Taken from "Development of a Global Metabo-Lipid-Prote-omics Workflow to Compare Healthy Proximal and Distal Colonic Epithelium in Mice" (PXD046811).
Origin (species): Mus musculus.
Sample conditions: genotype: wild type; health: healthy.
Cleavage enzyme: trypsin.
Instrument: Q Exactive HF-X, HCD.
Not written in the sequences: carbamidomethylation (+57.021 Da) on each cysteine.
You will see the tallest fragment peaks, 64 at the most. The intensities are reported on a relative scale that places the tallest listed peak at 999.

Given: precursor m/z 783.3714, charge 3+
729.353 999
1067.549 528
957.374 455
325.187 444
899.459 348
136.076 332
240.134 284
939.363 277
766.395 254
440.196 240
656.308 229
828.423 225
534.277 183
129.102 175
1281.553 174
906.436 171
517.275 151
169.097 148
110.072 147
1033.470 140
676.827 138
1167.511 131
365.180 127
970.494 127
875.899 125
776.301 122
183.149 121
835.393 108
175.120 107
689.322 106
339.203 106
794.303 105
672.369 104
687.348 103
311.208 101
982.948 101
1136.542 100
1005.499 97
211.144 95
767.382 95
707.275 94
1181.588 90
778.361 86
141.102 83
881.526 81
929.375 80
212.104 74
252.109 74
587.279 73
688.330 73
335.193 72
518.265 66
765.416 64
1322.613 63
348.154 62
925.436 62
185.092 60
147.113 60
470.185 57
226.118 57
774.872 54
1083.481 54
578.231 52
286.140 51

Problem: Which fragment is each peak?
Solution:
y1 +R 175.12
y4 +NVE 517.28
y6 +PD 729.35
y6++ 365.18
y7 +V 828.42
y8 +A 899.46
y9 +A 970.49
y10 +P 1067.55
y10++ 534.28
y11 +N 1181.59
b2 +HN 252.11
b4 +YY 578.23
b5 +E 707.28
b6 +S 794.30
b7 +Y 957.37
b9 +PL 1167.51
b10 +N 1281.55
b6-H2O 776.30
b7-H2O 939.36
b7-H2O++ 470.19
a7 929.38
int. PA-CO 141.10
int. PA 169.10
int. PL-CO 183.15
int. PL 211.14
int. NP 212.10
int. PAA 240.13
int. PLN 325.19
int. PAAV 339.20
int. SYP 348.15
immonium H 110.07
immonium Y 136.08

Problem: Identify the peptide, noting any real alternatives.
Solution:
1. HNYYESYPLNPAAVPDNVER [99%]